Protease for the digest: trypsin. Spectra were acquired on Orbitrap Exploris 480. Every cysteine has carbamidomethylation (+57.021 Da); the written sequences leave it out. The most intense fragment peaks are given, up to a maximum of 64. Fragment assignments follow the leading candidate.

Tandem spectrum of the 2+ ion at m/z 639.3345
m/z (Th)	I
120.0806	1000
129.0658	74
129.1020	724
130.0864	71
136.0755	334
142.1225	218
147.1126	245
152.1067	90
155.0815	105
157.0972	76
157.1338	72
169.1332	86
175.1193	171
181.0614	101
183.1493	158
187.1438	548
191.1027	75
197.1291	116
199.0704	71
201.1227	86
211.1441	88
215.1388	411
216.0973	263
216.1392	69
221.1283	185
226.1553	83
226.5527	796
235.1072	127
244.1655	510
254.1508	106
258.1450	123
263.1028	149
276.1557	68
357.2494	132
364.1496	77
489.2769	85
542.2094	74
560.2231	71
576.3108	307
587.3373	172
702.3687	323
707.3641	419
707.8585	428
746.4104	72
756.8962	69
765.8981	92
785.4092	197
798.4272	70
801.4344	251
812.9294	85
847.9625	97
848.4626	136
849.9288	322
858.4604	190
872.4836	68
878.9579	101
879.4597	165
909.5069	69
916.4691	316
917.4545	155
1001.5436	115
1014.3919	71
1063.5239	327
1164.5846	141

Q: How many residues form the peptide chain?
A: Residue count: 11.

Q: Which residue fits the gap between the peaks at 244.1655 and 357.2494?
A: The distance between the peaks is 113.0839, which fits the residue mass of leucine or isoleucine (L/I), 113.0841.

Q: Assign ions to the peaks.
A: [(147.1126, "y1 +K"), (244.1655, "y2 +P"), (357.2494, "y3 +L"), (587.3373, "y5 +TE"), (702.3687, "y6 +D"), (801.4344, "y7 +V"), (916.4691, "y8 +D"), (1063.5239, "y9 +F"), (1164.5846, "y10 +T"), (215.1388, "b2 +LT"), (576.3108, "b5 +FDV"), (129.1020, "y1-H2O"), (130.0864, "y1-NH3"), (226.1553, "y2-H2O"), (197.1291, "b2-H2O"), (187.1438, "a2"), (364.1496, "internal-TFD"), (120.0806, "F immonium")]

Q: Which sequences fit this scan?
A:
#1 LTFDVDTELPK | 99%

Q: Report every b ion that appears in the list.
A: b2 and b5.

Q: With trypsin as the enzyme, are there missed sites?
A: Zero.